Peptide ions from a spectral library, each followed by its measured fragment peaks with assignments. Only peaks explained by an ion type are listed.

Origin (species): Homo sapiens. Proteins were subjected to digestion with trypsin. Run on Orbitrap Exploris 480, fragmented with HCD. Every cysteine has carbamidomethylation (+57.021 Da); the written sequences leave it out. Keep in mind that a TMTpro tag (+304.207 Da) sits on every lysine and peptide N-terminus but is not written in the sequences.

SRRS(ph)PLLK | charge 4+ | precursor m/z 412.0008
235.4879|0.19 b3+++
291.1544|0.12 b4+++
305.2149|0.21 cleaved tag
352.7285|0.10 b3++
387.2386|0.53 b4-H3PO4++
387.5061|0.11 prec-H3PO4++++
427.7145|0.09 b4-NH3++
451.3201|1.00 y1
541.2957|0.08 b6++
548.3468|0.09 b2
564.4041|0.70 y2
677.4888|0.12 y3
774.5422|0.09 y4
Est. probability: 99%

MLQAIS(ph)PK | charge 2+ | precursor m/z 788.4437
305.2143|0.28 cleaved tag
408.2601|0.15 a1
436.2546|0.55 b1
451.3199|0.28 y1
521.3442|0.06 a2
548.3725|1.00 y2
549.3364|0.33 b2
617.3939|0.24 y3-H3PO4
649.4028|0.10 a3
677.3973|0.60 b3
720.4386|0.10 a4
730.4795|0.23 y4-H3PO4
739.4562|0.91 prec-H3PO4++
748.4360|0.63 b4
801.5156|0.21 y5-H3PO4
833.5239|0.06 a5
861.5182|0.27 b5
929.5754|0.10 y6-H3PO4
930.5400|0.48 b6-H3PO4
1027.5955|0.06 b7-H3PO4
1042.6559|0.15 y7-H3PO4
Est. probability: 90%
Not ruled out: MLQALS(ph)PK [10%]